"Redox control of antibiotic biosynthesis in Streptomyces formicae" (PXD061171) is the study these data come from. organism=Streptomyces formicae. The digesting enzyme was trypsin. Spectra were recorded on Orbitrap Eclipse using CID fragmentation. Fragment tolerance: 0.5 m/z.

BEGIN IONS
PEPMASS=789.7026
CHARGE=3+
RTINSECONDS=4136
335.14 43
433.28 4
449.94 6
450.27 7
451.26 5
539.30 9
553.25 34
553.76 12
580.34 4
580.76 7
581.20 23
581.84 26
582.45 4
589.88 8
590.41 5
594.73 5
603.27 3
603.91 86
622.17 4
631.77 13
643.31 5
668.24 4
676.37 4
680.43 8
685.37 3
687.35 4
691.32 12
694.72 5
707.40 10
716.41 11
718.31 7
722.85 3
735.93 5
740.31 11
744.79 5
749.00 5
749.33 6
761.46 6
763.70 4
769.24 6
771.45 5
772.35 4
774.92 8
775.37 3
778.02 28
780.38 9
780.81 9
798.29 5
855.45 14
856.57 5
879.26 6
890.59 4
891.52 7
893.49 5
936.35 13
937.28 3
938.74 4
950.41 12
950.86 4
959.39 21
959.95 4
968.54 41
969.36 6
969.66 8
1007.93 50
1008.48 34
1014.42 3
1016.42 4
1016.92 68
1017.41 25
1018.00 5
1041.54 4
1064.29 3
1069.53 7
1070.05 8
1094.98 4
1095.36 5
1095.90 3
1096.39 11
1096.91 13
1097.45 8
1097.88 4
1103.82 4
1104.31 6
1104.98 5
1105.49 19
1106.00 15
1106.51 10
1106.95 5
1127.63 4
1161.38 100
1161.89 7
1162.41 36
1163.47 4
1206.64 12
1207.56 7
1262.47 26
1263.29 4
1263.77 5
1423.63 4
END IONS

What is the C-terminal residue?
Arginine, R.

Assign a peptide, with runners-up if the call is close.
[TMTpro]-QFFAGLHTPQGPC[Carbamidomethyl]GDDC[Carbamidomethyl]R
Est. probability: 99%

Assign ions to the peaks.
y2	335.14
b1	433.28
y3	450.27
b7++	553.25
b2	580.34
y10++	581.20
b8++	603.91
y5	622.17
y11++	631.77
y12-H2O++	691.32
b10-H2O++	707.40
b10++	716.41
b4-H2O	780.38
b5	855.45
b5 M+1	856.57
y7	879.26
y8	936.35
y8 M+1	937.28
b6	968.54
b6 M+1	969.36
b16-H2O++	1007.93
b16++	1016.92
y9	1064.29
b17++	1096.91
b7	1105.49
y10	1161.38
b8	1206.64
b8 M+1	1207.56
y11	1262.47
y11 M+1	1263.29

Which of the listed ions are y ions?
y2, y3, y5, y7, y8, y9, y10 and y11.

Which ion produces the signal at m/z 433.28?
What appears at m/z 433.28 is b1, namely the first residue (Q), charge 1+.

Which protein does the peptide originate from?
GAF domain-containing protein (KY5_7164, A0A291QKT3), residues 63 to 80.